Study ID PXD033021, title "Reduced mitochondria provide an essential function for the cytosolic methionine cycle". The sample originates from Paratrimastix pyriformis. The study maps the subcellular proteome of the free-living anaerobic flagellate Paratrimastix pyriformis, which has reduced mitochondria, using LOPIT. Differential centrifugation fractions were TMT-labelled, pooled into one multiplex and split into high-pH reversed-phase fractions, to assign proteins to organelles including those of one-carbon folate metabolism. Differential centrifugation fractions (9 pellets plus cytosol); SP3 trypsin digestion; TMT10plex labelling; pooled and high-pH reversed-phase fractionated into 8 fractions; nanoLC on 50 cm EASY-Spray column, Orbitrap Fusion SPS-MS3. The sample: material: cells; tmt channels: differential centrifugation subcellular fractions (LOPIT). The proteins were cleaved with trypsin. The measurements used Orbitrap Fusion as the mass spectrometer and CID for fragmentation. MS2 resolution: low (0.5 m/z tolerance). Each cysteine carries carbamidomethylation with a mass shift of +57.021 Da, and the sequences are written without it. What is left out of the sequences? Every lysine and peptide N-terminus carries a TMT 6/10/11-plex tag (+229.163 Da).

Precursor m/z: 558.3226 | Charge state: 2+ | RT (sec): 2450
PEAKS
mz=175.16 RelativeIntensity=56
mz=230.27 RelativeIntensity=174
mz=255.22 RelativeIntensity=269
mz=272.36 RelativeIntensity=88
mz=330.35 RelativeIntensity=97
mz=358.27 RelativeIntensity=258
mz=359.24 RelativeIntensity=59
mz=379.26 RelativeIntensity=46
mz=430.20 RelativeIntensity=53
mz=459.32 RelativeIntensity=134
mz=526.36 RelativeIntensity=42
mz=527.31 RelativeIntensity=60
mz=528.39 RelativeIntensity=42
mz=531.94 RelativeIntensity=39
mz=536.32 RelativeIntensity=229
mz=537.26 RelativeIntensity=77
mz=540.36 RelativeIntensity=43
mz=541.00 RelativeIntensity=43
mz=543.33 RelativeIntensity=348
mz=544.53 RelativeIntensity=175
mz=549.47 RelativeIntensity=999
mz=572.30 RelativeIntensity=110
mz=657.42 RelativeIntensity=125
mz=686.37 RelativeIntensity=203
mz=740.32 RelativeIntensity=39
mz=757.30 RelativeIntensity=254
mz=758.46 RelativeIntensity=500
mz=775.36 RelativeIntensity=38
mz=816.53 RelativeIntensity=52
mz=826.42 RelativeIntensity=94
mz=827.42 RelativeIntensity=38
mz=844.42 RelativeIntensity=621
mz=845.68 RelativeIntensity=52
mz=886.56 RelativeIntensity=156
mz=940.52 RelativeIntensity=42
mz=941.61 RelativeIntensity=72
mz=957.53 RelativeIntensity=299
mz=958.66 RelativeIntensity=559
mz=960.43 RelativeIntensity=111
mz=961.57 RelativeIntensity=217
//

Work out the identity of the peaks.
175.16: y1
272.36: y2
430.20: y4
657.42: y6
758.46: y7
358.27: b1
459.32: b2
572.30: b3
686.37: b4
757.30: b5
844.42: b6
941.61: b7
255.22: y2-NH3
526.36: y5-H2O
527.31: y5-NH3
826.42: b6-H2O
330.35: a1
816.53: a6
549.47: precursor-H2O++

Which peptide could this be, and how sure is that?
#1 QTINASPR 99%